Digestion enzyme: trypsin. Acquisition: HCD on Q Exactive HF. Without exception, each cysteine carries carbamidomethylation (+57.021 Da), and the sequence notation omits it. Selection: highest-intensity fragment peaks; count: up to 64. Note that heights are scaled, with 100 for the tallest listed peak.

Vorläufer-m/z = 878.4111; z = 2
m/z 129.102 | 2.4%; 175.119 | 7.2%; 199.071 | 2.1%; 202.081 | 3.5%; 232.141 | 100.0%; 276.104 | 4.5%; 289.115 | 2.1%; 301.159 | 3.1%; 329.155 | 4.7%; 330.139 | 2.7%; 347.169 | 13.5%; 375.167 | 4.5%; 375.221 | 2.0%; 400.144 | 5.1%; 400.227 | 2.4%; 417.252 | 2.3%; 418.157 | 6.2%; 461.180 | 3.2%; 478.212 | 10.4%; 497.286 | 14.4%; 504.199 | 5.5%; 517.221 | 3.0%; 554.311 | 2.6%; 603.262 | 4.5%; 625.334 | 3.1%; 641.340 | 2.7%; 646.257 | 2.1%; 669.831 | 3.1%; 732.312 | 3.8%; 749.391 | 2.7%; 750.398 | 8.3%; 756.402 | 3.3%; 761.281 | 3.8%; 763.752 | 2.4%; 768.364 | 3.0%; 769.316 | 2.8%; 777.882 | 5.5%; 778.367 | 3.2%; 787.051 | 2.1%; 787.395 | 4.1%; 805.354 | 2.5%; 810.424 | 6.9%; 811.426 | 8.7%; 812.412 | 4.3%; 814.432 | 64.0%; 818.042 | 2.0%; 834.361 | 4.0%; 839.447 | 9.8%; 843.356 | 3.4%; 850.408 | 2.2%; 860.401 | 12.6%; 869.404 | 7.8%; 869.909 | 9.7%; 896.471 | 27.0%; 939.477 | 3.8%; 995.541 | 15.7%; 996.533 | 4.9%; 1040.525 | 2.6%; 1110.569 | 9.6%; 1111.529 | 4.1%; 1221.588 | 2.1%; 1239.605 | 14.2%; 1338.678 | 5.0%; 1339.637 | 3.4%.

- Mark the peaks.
  417.252 (y3 +NRK) | 554.311 (y4 +H) | 641.340 (y5 +S) | 839.447 (y7 +PT) | 896.471 (y8 +G) | 995.541 (y9 +V) | 1110.569 (y10 +D) | 1239.605 (y11 +E) | 1338.678 (y12 +V) | 669.831 (y12 2+) | 777.882 (y14 2+ +SE) | 202.081 (b2 +SN) | 289.115 (b3 +S) | 418.157 (b4 +E) | 517.221 (b5 +V) | 646.257 (b6 +E) | 761.281 (b7 +D) | 805.354 (b15 2+) | 129.102 (y1-H2O) | 400.227 (y3-NH3) | 1221.588 (y11-H2O) | 400.144 (b4-H2O) | 869.404 (prec-H2O 2+) | 869.909 (prec-NH3 2+)

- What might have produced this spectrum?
  SNSEVEDVGPTSHNRK (90%)

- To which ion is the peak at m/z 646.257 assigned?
  m/z 646.257 = b6; the first 6 residues (SNSEVE), charge 1+.